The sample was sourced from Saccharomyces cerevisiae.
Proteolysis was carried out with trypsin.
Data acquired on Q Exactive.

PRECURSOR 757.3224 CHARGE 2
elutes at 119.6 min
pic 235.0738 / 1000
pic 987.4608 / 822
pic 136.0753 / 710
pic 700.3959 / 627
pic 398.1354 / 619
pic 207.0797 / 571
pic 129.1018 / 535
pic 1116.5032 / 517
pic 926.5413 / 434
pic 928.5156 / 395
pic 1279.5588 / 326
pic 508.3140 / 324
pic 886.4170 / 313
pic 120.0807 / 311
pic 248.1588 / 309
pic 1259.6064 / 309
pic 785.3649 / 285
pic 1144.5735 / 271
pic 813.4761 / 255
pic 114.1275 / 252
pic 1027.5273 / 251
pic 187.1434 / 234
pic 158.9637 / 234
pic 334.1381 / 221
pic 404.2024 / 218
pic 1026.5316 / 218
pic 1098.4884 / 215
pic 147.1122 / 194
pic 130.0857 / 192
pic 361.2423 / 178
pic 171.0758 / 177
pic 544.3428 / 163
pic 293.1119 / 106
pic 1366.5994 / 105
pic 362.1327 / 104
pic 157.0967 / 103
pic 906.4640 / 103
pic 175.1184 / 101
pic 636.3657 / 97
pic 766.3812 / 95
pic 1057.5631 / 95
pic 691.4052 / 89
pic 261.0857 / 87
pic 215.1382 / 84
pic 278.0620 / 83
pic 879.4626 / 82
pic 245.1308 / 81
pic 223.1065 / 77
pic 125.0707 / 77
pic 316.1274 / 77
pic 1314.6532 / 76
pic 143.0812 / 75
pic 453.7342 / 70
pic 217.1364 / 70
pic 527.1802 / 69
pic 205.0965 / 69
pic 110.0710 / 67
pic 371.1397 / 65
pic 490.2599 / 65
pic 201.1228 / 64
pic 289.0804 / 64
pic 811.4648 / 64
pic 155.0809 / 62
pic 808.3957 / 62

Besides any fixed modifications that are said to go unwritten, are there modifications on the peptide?
The answer is yes: oxidation on M1 and methylthio (MMTS) blocking on C7.

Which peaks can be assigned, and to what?
y1 +K	147.1122
y2 +T	248.1588
y3 +L	361.2423
y4 +F	508.3140
y5 +Q	636.3657
y6 +C(+45.99)	785.3649
y7 +T	886.4170
y8 +T	987.4608
y9 +E	1116.5032
y10 +Y	1279.5588
y11 +S	1366.5994
b2 +M(+15.99)S	235.0738
b3 +Y	398.1354
b4 +E	527.1802
y1-H2O	129.1018
y1-NH3	130.0857
y9-H2O	1098.4884
b2-CH4SO	171.0758
b3-CH4SO	334.1381
a2	207.0797
internal LT-CO	187.1434
internal LT	215.1382
internal C(+45.99)Q	278.0620
internal YE	293.1119
immonium F	120.0807
immonium Y	136.0753

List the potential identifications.
M(+15.99)SYETTC(+45.99)QFLTK
Certainty: 0.99

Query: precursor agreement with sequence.
The computed m/z is 757.3222; the error is therefore +0.2 ppm.

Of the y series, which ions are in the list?
y1, y2, y3, y4, y5, y6, y7, y8, y9, y10 and y11.